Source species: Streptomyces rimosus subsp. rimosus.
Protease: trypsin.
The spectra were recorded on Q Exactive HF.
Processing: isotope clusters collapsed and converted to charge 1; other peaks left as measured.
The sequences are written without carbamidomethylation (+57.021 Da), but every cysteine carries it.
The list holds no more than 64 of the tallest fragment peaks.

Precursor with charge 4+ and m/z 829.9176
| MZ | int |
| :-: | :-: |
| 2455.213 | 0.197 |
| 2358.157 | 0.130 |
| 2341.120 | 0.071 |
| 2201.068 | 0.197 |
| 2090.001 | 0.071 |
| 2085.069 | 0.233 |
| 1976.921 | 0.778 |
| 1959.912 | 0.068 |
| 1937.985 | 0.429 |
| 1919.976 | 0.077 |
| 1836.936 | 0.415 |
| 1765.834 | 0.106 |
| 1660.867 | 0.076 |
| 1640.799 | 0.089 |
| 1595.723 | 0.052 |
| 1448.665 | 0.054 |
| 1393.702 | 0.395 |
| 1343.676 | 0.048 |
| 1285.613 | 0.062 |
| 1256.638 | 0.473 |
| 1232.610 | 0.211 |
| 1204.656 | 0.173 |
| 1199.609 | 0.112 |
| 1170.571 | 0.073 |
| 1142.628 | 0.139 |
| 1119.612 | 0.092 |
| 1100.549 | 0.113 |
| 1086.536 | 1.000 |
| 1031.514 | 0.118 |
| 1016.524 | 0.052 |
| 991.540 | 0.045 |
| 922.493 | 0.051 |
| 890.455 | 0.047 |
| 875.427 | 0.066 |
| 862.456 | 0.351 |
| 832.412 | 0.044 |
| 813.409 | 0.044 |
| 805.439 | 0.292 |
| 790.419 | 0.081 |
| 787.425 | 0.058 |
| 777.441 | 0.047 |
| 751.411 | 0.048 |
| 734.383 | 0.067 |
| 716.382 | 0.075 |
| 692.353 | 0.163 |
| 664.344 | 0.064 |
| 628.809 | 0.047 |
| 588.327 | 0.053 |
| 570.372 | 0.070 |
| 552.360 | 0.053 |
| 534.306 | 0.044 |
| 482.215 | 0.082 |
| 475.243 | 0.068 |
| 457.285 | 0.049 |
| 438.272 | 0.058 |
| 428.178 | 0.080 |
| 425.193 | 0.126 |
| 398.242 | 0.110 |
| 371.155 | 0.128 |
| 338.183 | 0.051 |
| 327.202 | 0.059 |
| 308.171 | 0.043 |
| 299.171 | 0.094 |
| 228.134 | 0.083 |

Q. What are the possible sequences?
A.
1. TWHGPLLGPGTDFTGTTALHGLPSGEQIHYR - very high, 99%

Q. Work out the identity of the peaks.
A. 308.171 (int(LHG)), 338.183 (y2), 371.155 (int(PGTD)), 425.193 (b3), 475.243 (y3), 482.215 (b4), 588.327 (y4), 692.353 (b6), 716.382 (y5), 777.441 (a7), 787.425 (b7-H2O), 805.439 (b7), 862.456 (b8), 890.455 (y16 2+), 1016.524 (b10), 1086.536 (y9), 1100.549 (y20 2+), 1170.571 (y22-H2O 2+), 1199.609 (y10), 1232.610 (b12), 1256.638 (y11), 1393.702 (y12), 1660.867 (y15-H2O), 1836.936 (y17), 1919.976 (y18-H2O), 1937.985 (y18), 2085.069 (y19), 2341.120 (y22-NH3), 2358.157 (y22), 2455.213 (y23)

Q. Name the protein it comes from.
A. Alkaline phosphatase D (phoD2, A0ABY3ZCH2), residues 97 to 127.

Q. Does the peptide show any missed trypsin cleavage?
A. No, none.

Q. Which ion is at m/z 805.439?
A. For m/z 805.439, the assignment is b7: the first 7 residues (TWHGPLL), charge 1+.

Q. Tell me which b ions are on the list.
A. b3, b4, b6, b7, b8, b10 and b12.